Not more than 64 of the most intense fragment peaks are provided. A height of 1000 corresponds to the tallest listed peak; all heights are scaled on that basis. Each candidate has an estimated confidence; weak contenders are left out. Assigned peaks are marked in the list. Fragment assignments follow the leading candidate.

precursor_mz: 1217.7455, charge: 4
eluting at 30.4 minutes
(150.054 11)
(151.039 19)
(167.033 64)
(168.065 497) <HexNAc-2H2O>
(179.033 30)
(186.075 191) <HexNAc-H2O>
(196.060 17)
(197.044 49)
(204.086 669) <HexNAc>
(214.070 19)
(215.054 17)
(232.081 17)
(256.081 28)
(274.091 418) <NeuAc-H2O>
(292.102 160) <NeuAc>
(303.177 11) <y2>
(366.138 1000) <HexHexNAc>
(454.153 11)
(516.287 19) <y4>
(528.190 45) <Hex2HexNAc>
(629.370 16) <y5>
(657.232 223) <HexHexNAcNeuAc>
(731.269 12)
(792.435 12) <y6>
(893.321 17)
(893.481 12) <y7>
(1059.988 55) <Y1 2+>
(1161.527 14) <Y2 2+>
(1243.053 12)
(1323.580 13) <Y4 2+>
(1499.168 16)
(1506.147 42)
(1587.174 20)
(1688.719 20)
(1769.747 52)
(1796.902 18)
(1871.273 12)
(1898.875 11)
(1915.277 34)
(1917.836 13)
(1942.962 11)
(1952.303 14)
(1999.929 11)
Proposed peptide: QDQC(cam)IYNTTYLNVQR carrying about 2952 Da of N-glycan of unsettled composition
Certainty: probable
Alternatives: none close
Neutral mass: 4866.953 Da

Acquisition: Sample details: material: plasma. Protease for the digest: trypsin. Acquired with HCD fragmentation.